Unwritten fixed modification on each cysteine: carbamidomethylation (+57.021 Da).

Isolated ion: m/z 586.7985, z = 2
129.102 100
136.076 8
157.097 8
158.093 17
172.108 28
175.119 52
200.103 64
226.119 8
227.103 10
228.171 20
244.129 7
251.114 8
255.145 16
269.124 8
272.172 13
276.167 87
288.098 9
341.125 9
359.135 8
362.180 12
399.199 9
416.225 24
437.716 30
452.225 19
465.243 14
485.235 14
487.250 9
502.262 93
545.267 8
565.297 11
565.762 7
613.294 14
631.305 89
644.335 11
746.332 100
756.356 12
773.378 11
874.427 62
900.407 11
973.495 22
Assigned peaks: 175.119 -> y1, 276.167 -> y2, 502.262 -> y4, 631.305 -> y5, 746.332 -> y6, 874.427 -> y7, 437.716 -> y7++, 973.495 -> y8, 487.250 -> y8++, 200.103 -> b2, 158.093 -> y1-NH3, 485.235 -> y4-NH3, 613.294 -> y5-H2O, 172.108 -> a2, 227.103 -> EP internal, 228.171 -> VK internal, 244.129 -> KD internal
Match: (carb)-GVVKDEPETR (99%)
Formula: C48H81N15O19 | Precursor mass error: -0.7 ppm | Intensity explained: 68% | Backbone bonds with an ion: 7 of 9 | Protein match: Insulin-like growth factor 1 receptor (IGF1R, P08069) | Location: 1020-1029 | Organism: Homo sapiens | Measured neutral mass: 1171.582 Da

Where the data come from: The sample was taken from Homo sapiens. The sample: clinical group: histologically normal; time: fetal; material: testis; extract: basic reversed-phase peptide fractionation; method: basic reversed-phase fractionation, LTQ Orbitrap Elite; fraction: 13. The proteins were cleaved with trypsin. The data were collected using HCD fragmentation.